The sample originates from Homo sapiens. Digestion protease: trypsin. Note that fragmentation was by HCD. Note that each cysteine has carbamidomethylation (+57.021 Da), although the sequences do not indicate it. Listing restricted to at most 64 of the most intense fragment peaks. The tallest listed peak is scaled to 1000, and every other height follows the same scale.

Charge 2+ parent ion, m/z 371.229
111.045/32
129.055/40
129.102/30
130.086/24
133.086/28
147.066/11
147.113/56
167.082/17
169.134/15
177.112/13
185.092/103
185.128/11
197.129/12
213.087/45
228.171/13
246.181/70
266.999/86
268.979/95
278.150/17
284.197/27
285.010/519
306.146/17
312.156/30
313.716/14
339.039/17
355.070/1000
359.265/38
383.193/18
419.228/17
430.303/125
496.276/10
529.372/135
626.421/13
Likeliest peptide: DPVAIVK
Estimated probability: 0.99
Cleavages seen: 6 of 6
Source protein: Large ribosomal subunit protein uL13m (MRPL13, Q9BYD1)
Protein's organism: Homo sapiens
Observed mass: 740.443 Da
Order not fixed by the main ion series: none
Labelled peaks: 129.102 is y1-H2O, 130.086 is y1-NH3, 147.113 is y1, 185.092 is a2, 213.087 is b2, 228.171 is y2-H2O, 246.181 is y2, 284.197 is VAI internal, 312.156 is b3, 313.716 is y6^2, 359.265 is y3, 383.193 is b4, 430.303 is y4, 496.276 is b5, 529.372 is y5, 626.421 is y6